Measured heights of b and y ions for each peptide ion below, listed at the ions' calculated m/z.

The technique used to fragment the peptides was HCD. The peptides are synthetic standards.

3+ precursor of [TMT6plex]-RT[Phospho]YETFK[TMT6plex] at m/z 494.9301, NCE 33
284.146 <999> (b2++)
430.199 <749> (b4++)
624.392 <679> (y3)
523.344 <509> (y2)
376.276 <500> (y1)
916.498 <290> (y5)
753.434 <120> (y4)
480.723 <110> (b5++)
193.639 <100> (b1++)
365.678 <80> (b3++)
262.176 <50> (y2++)
386.271 <40> (b1)
312.700 <30> (y3++)
554.257 <30> (b6++)

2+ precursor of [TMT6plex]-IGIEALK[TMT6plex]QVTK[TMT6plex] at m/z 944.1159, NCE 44
400.276 <999> (b2)
642.402 <859> (b4)
713.440 <769> (b5)
343.254 <719> (b1)
376.276 <719> (y1)
477.323 <519> (y2)
513.360 <450> (b3)
826.524 <330> (b6)
576.392 <280> (y3)
704.450 <280> (y4)
656.424 <200> (b8++)
1061.708 <150> (y5)
1183.781 <150> (b7)
592.394 <140> (b7++)
1311.840 <140> (b8)
623.418 <100> (y7++)
1544.978 <80> (y10)
1174.792 <70> (y6)
1245.829 <70> (y7)
687.940 <60> (y8++)
772.992 <60> (y10++)
531.358 <50> (y5++)

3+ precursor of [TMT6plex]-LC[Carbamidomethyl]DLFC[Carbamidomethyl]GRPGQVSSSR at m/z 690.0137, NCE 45
618.312 <999> (b3)
817.416 <509> (y8)
175.119 <490> (y1)
731.396 <280> (b4)
343.254 <250> (b1)
720.363 <130> (y7)
436.215 <110> (y4)
878.464 <110> (b5)
503.285 <90> (b2)
725.865 <90> (y13++)
535.283 <80> (y5)
262.151 <70> (y2)
349.183 <40> (y3)
626.312 <30> (b8++)
663.342 <30> (y6)
767.379 <30> (b11++)
1095.516 <30> (b7)
409.212 <20> (y8++)
515.773 <20> (y10++)
783.378 <20> (y14++)
947.461 <20> (b15++)
1038.495 <20> (b6)

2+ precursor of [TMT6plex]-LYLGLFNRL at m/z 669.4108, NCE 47
676.423 <999> (b4)
343.254 <909> (b1)
506.318 <689> (b2)
619.402 <320> (b3)
789.507 <260> (b5)
719.420 <200> (y6)
995.567 <130> (y8)
402.246 <120> (y3)
288.203 <100> (y2)
549.314 <100> (y4)
832.504 <50> (y7)
936.576 <30> (b6)
662.398 <20> (y5)
603.863 <10> (b8++)

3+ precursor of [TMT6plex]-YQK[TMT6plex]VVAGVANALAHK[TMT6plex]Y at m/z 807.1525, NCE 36
602.876 <999> (b7++)
744.951 <963> (b10++)
539.339 <908> (y2)
780.469 <836> (b11++)
652.411 <745> (b8++)
676.398 <708> (y3)
747.435 <690> (y4)
538.847 <636> (b5++)
687.929 <581> (b9++)
489.313 <472> (b4++)
574.366 <400> (b6++)
837.011 <272> (b12++)
439.779 <254> (b3++)
860.519 <254> (y5)
338.703 <236> (y3++)
872.530 <164> (b13++)
1116.636 <145> (y8)
1045.599 <127> (y7)
374.221 <109> (y4++)
393.234 <109> (b1)
931.556 <109> (y6)
521.292 <91> (b2)
977.618 <91> (b4)
523.303 <73> (y7++)
878.550 <73> (b3)
1076.687 <73> (b5)
1343.763 <73> (y11)
430.763 <54> (y5++)
466.282 <54> (y6++)
941.059 <54> (b14++)
950.083 <54> (y14++)
1147.724 <54> (b6)
1204.745 <54> (b7)
1272.726 <54> (y10)
1303.814 <54> (b8)
558.822 <36> (y8++)
672.385 <36> (y11++)
771.454 <36> (y13++)
1014.112 <36> (y15++)
636.867 <18> (y10++)
721.919 <18> (y12++)
1442.832 <18> (y12)
1488.894 <18> (b10)
1559.931 <18> (b11)

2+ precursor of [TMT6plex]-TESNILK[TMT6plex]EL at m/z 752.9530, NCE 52
661.335 <999> (b4)
460.260 <569> (b2)
547.292 <480> (b3)
331.218 <470> (b1)
774.419 <170> (b5)
618.402 <130> (y3)
731.486 <50> (y4)
887.504 <50> (b6)

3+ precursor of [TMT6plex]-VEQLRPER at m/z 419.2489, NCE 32
401.214 <999> (y3)
175.119 <659> (y1)
541.314 <539> (b7++)
458.281 <519> (b2)
586.340 <480> (b3)
329.239 <340> (b1)
399.733 <290> (y6++)
428.266 <210> (b5++)
201.111 <130> (y3++)
464.254 <130> (y7++)
699.424 <90> (b4)
335.703 <70> (y5++)

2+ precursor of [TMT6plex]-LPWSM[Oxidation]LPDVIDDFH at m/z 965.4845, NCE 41
156.077 <999> (y1)
343.254 <539> (b1)
303.145 <250> (y2)
713.418 <150> (b4)
626.386 <90> (b3)
860.454 <90> (b5)
418.172 <80> (y3)
533.199 <80> (y4)
440.307 <50> (b2)
957.431 <40> (y8)
973.538 <40> (b6)
646.283 <30> (y5)
745.352 <20> (y6)
1185.618 <20> (b8)

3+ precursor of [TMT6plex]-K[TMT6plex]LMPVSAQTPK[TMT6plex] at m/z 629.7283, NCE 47
473.328 <999> (y2)
416.280 <839> (b3++)
350.760 <679> (b2++)
294.218 <519> (b1++)
376.276 <500> (y1)
587.428 <350> (b1)
700.512 <160> (b2)
514.341 <150> (b5++)
831.553 <150> (b3)
557.857 <130> (b6++)
464.806 <120> (b4++)
574.376 <120> (y3)
237.168 <80> (y2++)
773.472 <30> (y5)
860.504 <30> (y6)
702.435 <20> (y4)
1027.674 <20> (b5)
1056.625 <20> (y8)
1114.706 <20> (b6)
593.375 <10> (b7++)
959.572 <10> (y7)

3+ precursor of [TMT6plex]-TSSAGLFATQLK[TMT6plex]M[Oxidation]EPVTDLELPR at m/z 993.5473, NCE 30
627.382 <999> (y5)
1176.630 <999> (b18++)
832.493 <666> (b12++)
970.532 <666> (b14++)
385.256 <500> (y3)
1039.578 <500> (y9)
1297.693 <500> (b20++)
272.172 <333> (y2)
957.532 <333> (y14++)
331.218 <166> (b1)
746.425 <166> (b6)
893.493 <166> (b7)
906.010 <166> (b13++)
964.530 <166> (b8)
1168.621 <166> (y10)
1324.712 <166> (y22++)
1354.235 <166> (b21++)

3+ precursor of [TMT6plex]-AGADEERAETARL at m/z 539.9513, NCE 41
544.293 <999> (b4)
673.335 <390> (b5)
473.259 <330> (y8++)
460.288 <320> (y4)
537.781 <320> (y9++)
579.783 <280> (b9++)
429.266 <220> (b3)
660.367 <200> (y6)
408.738 <180> (y7++)
589.330 <150> (y5)
479.743 <130> (b7++)
358.229 <110> (b2)
301.207 <100> (b1)
802.378 <90> (b6)
359.240 <70> (y3)
659.323 <50> (y12++)